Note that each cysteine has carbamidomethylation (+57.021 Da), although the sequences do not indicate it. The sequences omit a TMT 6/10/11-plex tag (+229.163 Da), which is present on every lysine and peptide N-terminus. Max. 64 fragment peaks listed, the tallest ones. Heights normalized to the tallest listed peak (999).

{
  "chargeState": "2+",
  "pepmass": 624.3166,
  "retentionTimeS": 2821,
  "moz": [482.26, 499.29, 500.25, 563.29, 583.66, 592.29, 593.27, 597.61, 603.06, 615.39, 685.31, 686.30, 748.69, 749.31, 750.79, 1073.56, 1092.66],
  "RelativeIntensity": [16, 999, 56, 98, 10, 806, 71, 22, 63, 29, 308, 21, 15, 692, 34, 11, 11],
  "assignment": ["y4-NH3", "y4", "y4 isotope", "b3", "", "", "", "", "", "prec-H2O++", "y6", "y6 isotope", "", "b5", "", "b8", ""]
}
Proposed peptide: AM[Oxidation]DADPNLR
Assignment confidence: 0.90
Chemical formula: C48[13C]4H87N14[15N]O18S
Calculated monoisotopic mass: 1246.6179 Da
Error: +0.6 ppm
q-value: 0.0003
From protein: urocanate hydratase (PAPYR_5116, A0ABQ8UQS3)
Order taken from the database: A1-D3, A4-D5, P6-L8

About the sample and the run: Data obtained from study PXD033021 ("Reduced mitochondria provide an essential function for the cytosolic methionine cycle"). Sample species: Paratrimastix pyriformis. The sample: material: cells; tmt channels: differential centrifugation subcellular fractions (LOPIT). The peptides result from digestion with trypsin. The spectra come from Orbitrap Fusion, and fragmentation was by CID. Fragment masses are of low resolution, good to about 0.5 m/z.